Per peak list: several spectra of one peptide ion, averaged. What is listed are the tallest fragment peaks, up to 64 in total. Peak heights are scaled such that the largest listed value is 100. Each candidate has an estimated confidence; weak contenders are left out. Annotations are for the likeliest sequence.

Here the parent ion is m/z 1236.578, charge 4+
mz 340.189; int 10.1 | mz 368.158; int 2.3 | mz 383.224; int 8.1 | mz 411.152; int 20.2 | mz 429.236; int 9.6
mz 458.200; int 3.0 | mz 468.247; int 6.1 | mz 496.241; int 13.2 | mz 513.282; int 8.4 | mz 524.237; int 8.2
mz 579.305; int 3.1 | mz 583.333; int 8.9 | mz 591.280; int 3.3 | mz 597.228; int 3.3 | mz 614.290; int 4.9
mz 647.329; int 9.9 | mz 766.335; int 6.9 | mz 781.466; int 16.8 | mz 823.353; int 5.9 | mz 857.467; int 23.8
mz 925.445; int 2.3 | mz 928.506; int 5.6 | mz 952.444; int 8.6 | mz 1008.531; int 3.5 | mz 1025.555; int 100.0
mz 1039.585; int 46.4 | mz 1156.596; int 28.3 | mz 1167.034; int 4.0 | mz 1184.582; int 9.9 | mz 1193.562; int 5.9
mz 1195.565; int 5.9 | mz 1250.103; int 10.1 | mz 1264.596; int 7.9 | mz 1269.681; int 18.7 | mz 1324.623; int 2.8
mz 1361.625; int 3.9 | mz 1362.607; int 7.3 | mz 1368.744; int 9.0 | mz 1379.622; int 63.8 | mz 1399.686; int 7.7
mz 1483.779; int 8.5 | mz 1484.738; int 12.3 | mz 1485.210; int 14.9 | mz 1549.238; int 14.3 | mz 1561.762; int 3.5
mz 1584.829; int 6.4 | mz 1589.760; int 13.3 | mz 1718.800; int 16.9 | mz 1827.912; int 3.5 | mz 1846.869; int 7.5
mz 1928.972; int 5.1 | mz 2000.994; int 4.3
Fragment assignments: 1025.555 [y9], 1379.622 [b13], 1156.596 [y10], 857.467 [y7], 411.152 [b4], 1269.681 [y11], 1718.800 [b16], 1485.210 [y27^2], 1549.238 [y29^2], 1589.760 [b15], 496.241 [a5], 1250.103 [y22^2], 340.189 [internal PLE], 1184.582 [y21^2], 647.329 [y5], 429.236 [y7^2], 1368.744 [y12], 952.444 [b18^2], 1483.779 [y13], 513.282 [y9^2], 524.237 [b5], 383.224 [internal APIT], 1264.596 [b12], 1846.869 [b17], 1362.607 [b13-NH3], 766.335 [b7], 1584.829 [y14], 468.247 [internal PLEQ], 1193.562 [b11], 823.353 [b8], 928.506 [y8], 2000.994 [y18], 1361.625 [b13-H2O], 1561.762 [a15], 1008.531 [y9-NH3], 458.200 [internal DRAD], 368.158 [internal FGY]
First choice: Q[Gln->pyro-Glu]SPDINQGVDRADPLEQGAGDQGLMFGYATN[Deamidated]ETDVLMPAPITYAHR - 0.99
Mods: cyclisation to pyroglutamate on Q1 and deamidation on N31 | Molecular formula: C213H324N58O74S2 | Bonds covered: 24 of 45 | Taxon: Escherichia coli

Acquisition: The sample was prepared from Escherichia coli. Dissociation method: HCD.